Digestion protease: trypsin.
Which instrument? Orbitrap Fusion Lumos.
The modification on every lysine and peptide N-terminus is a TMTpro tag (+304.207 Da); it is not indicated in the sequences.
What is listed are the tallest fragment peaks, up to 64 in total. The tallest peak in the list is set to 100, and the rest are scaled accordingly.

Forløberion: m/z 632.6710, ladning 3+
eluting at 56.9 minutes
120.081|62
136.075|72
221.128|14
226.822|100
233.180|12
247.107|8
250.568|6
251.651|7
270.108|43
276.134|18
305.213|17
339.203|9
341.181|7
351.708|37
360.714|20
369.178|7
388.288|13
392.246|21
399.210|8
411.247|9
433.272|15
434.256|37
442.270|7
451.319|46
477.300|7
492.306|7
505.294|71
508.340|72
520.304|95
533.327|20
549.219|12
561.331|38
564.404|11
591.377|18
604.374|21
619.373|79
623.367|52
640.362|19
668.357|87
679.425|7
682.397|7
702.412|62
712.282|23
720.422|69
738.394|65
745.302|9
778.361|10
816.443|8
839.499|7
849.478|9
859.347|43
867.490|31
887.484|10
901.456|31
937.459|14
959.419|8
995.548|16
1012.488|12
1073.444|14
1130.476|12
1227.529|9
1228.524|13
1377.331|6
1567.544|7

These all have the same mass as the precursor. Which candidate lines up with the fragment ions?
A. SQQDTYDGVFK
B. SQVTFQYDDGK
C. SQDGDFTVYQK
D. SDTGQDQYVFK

SQVTFQYDDGK (B). Matches among the b and y ions: 3 for A, 11 for B, 3 for C and 2 for D.

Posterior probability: 99%
Peaks accounted for: {"b2": 520.304, "b3": 619.373, "y2": 508.340, "imm(Y)": 136.075, "b4": 720.422, "y4": 738.394, "imm(F)": 120.081, "b4-H2O": 702.412, "y3": 623.367, "y1": 451.319, "y5": 901.456, "b5": 867.490, "b1": 392.246, "a3": 591.377, "FQ internal": 276.134, "intact tag": 305.213, "b6": 995.548, "y6-NH3": 1012.488, "b5-H2O": 849.478, "a5": 839.499, "a2": 492.306}